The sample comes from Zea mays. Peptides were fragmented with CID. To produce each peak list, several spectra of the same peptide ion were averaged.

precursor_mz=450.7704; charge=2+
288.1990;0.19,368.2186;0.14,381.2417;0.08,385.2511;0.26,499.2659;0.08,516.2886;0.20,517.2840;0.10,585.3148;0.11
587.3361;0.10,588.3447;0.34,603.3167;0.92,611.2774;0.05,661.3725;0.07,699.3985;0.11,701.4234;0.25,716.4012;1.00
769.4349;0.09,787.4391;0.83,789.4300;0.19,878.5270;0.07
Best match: IALSMPLR 0.99
Chemical formula: C40H73N11O10S | Calculated mass: 899.5263 Da | Bond coverage: 5 of 7 | Residues the ladder does not order: S4-M5, L7-R8
Annotation:
288.1990;0.19 y2,368.2186;0.14 y3-NH3,381.2417;0.08 unassigned,385.2511;0.26 unassigned,499.2659;0.08 y4-NH3,516.2886;0.20 b5,517.2840;0.10 b5 iso1,585.3148;0.11 y5-H2O
587.3361;0.10 unassigned,588.3447;0.34 unassigned,603.3167;0.92 y5,611.2774;0.05 unassigned,661.3725;0.07 unassigned,699.3985;0.11 unassigned,701.4234;0.25 unassigned,716.4012;1.00 y6
769.4349;0.09 y7-H2O,787.4391;0.83 y7,789.4300;0.19 unassigned,878.5270;0.07 unassigned